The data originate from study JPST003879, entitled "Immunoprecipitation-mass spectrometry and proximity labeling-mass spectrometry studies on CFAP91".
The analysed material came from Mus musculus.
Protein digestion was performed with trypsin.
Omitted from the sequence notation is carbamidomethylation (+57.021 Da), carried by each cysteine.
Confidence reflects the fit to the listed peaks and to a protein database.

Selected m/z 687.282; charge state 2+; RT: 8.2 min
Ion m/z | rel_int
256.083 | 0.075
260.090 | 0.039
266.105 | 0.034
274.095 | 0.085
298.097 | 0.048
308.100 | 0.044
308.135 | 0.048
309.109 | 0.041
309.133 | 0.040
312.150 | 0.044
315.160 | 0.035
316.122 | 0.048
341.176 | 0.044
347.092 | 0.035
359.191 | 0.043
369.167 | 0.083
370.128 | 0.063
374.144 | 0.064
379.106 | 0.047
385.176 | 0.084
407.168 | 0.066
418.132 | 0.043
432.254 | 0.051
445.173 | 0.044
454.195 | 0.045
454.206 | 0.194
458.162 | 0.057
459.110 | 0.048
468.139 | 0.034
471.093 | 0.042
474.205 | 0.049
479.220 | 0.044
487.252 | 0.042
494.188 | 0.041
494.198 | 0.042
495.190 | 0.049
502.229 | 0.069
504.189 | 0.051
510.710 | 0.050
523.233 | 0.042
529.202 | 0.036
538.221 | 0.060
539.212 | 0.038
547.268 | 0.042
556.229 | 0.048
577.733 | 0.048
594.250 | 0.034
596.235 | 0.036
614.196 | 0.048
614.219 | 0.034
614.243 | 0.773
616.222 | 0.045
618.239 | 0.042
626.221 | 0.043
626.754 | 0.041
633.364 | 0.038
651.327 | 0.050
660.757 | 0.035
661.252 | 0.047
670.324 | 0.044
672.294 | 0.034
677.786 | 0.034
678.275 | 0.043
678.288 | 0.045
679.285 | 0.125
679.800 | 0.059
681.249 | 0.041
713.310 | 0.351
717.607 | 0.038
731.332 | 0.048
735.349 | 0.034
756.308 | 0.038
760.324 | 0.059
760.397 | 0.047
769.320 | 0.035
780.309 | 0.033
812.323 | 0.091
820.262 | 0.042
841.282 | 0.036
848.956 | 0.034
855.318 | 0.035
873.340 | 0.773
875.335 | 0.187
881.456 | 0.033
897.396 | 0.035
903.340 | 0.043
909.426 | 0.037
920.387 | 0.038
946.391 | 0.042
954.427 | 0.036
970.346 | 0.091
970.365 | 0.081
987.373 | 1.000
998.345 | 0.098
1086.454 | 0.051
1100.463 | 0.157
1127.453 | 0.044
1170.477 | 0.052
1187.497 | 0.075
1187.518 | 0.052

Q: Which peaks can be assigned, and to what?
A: 987.373 [y7+], 614.243 [y4+], 873.340 [y6+], 713.310 [y5+], 454.206 [y3+], 1100.463 [y8+], 970.365 [y7-NH3+], 1187.497 [y9+], 374.144 [internal-NCV], 760.324 [b7+], 1170.477 [y9-NH3+], 661.252 [b6+], 678.275 [precursor-H2O++], 903.340 [b8-NH3+], 494.198 [y7++], 594.250 [y9++]

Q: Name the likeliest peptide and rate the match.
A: GESINCVCFCK
ID confidence: 0.99

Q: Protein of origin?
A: Intraflagellar transport protein 140 homolog (Ift140, E9PY46), residues 324 to 334.

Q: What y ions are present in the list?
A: y3, y4, y5, y6, y7, y8 and y9.